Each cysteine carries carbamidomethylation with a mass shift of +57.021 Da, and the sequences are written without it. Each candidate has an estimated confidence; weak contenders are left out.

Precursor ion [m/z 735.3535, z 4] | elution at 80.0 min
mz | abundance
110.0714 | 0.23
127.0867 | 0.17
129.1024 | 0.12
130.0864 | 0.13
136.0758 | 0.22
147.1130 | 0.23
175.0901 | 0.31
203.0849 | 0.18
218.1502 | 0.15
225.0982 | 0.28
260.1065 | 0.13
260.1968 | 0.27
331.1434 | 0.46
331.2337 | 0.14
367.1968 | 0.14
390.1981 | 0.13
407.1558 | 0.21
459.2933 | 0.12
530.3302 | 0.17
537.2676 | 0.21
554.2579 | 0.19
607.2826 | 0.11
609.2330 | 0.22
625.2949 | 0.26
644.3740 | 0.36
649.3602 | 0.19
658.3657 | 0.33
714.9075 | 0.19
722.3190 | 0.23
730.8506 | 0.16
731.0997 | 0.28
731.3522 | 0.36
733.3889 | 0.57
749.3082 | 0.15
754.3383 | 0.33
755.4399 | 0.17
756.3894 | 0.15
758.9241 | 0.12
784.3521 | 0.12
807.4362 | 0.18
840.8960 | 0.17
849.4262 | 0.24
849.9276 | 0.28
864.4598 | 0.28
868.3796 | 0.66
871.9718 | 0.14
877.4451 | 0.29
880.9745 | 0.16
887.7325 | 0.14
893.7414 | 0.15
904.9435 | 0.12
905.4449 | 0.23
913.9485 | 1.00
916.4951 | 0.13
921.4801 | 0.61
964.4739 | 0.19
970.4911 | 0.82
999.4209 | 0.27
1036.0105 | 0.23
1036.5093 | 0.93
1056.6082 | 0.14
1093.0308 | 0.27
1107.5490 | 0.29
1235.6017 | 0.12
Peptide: HSISEAENMLEELRGQQTEHETEIK
Confidence: 0.90
Mass error: +2.5 ppm
Share of listed intensity explained: 45%
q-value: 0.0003
Protein: Structural maintenance of chromosomes protein 4 (SMC4, Q12267)
Protein positions: 496-520
Precursor neutral mass: 2937.385 Da
Fragment matches:
110.0714,H immonium
129.1024,y1-H2O
130.0864,y1-NH3
147.1130,y1
225.0982,b2
260.1968,y2
554.2579,b5
607.2826,b6-H2O
625.2949,b6
730.8506,precursor-H2O 4+
731.0997,precursor-NH3 4+
731.3522,precursor-NH3 4+ iso1
754.3383,b7
756.3894,y6
849.4262,y14 2+
849.9276,y14 2+ iso1
868.3796,b8
893.7414,b23 3+
904.9435,y15-H2O 2+
905.4449,y23 3+
913.9485,y15 2+
970.4911,y16 2+
999.4209,b9
1036.0105,y17 2+
1093.0308,y18 2+
Probable second peptide in the scan: RKEELVSTLTTGISSTGAADGGYNAQLAK (4+, m/z 735.38): y2 218.1502, y3 331.2337, y4 459.2933, y5 530.3302, y6 644.3740, b6 755.4399, y7 807.4362, y8 864.4598, y9 921.4801, y10 1036.5093, b9 1056.6082, y11 1107.5490, y13 1235.6017

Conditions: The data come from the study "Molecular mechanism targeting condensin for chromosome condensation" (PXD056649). In terms of species, the sample is from Saccharomyces cerevisiae. Experimental condition: material: recombinant full-length Sgo1 with condensin holo-complex; treatment: BS3 crosslinking; extract: gel band, GluC then trypsin digest. Protein cleavage by trypsin. Acquisition was done on Orbitrap Fusion Lumos.